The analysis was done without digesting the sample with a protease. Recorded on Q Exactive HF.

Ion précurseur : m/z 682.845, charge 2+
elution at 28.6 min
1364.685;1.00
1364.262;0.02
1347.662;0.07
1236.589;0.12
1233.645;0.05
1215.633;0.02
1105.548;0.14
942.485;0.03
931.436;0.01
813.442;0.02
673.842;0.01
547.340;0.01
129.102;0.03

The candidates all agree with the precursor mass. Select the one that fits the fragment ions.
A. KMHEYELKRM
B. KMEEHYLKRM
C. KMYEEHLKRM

Choice C (KMYEEHLKRM).

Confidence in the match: firm, 99%
Ions assigned: precursor at 1364.685; y_8 at 1105.548; y_9 at 1236.589; y_7 at 942.485; y_6 at 813.442; b_9 at 1215.633; precursor-18(2+) at 673.842; y_4 at 547.340; b_7 at 931.436